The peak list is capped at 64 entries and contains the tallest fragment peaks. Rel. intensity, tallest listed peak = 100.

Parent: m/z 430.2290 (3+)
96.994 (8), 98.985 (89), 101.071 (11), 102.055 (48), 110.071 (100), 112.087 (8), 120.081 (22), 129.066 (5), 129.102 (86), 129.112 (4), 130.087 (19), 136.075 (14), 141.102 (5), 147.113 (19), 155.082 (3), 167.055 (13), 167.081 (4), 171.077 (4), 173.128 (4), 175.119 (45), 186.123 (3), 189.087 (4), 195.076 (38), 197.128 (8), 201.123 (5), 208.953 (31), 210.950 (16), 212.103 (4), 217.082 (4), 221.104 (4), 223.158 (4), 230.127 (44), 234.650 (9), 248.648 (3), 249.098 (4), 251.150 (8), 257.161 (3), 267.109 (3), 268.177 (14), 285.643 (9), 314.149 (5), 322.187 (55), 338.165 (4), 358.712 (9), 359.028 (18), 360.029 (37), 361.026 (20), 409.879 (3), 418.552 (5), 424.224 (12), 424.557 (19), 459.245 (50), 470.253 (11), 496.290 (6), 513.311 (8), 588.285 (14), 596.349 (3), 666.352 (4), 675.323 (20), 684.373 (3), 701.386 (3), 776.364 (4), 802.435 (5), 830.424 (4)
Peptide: KRVETSEHFR
Estimated confidence: 0.99
Chemical formula: C55H89N19O17
Precursor error: -2.5 ppm
Bond coverage: 6 of 9
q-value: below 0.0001
From protein: Lamina-associated polypeptide 2, isoforms beta/gamma (TMPO, P42167)
Position in protein: 260-269
Organism: Homo sapiens
Order not shown by the fragments: K1-E4
Labelled peaks:
- 175.119: y1
- 322.187: y2
- 459.245: y3
- 230.127: y3^2
- 588.285: y4
- 675.323: y5
- 338.165: y5^2
- 776.364: y6
- 513.311: b4
- 257.161: b4^2
- 701.386: b6
- 830.424: b7
- 285.643: y4-H2O^2
- 268.177: b2-NH3
- 496.290: b4-NH3
- 248.648: b4-NH3^2
- 596.349: b5-H2O
- 684.373: b6-NH3
- 802.435: a7
- 424.224: prec-H2O^3
- 424.557: prec-NH3^3
- 171.077: TS-H2O internal
- 189.087: TS internal
- 217.082: SE internal
- 249.098: EH-H2O internal
- 267.109: EH internal
- 102.055: immonium E
- 110.071: immonium H
- 112.087: immonium R-NH3
- 120.081: immonium F
- 129.112: immonium R

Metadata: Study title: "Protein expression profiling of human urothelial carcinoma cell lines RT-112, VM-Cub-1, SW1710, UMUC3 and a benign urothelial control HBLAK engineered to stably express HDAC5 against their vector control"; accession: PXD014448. The biological source of the sample is Homo sapiens. Sample details: strain: SW1710; material: cultured cells; genotype: empty vector control; health: urothelial carcinoma; medium: DMEM GlutaMAX with 10% fetal calf serum. Digestion protease: trypsin. Instrument: Q Exactive; fragmentation: HCD.